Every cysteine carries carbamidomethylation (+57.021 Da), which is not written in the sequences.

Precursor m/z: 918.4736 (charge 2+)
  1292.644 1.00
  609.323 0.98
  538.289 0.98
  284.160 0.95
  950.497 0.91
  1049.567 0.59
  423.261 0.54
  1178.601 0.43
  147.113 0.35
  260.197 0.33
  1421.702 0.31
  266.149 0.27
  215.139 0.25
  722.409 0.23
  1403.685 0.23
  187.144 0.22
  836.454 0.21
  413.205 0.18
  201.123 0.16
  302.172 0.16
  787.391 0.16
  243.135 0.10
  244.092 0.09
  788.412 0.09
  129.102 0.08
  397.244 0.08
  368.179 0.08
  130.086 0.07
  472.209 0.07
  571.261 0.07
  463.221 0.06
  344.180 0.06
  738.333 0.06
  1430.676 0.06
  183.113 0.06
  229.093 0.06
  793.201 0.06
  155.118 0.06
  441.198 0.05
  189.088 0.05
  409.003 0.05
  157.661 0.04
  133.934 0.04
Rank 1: LSTLENEVNNIAN[+0.9840]YIK
Conf.: 99%
Calculated monoisotopic mass: 1834.9313 Da | Explained intensity: 89% | Bond coverage: 14 of 15 | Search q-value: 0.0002 | Protein match: Alanine--tRNA ligase (LOC113501557, A0A7E5WDQ2) | Location: 767-782 | Protein's organism: Trichoplusia ni | Precursor neutral mass: 1834.933 Da | Residues the ladder does not order: L1-S2
Peak assignments:
y1-H2O: 129.102
y1-NH3: 130.086
y1: 147.113
b2-H2O: 183.113
internal TL-CO: 187.144
internal ST: 189.088
b2: 201.123
internal TL: 215.139
internal NN: 229.093
internal LE: 243.135
internal EN: 244.092
y2: 260.197
b3-H2O: 284.160
b3: 302.172
internal TLE: 344.180
b4-H2O: 397.244
y3: 423.261
internal IAN[+0.9840]Y: 463.221
y4: 538.289
y5: 609.323
y6: 722.409
b7: 787.391
y7: 836.454
y8: 950.497
y9: 1049.567
y10: 1178.601
y11: 1292.644
y12-H2O: 1403.685
y12: 1421.702

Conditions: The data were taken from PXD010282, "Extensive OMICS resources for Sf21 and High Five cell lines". The study covers Spodoptera frugiperda and Trichoplusia ni. Recorded for this sample: strain: High Five; material: cells; extract: tryptic peptides, high pH reversed-phase prefractionated; method: MaxQuant Andromeda peak list, HCD FTMS. Proteolysis: trypsin. Where isotope peaks gave a fragment's charge, it was converted to its singly charged m/z.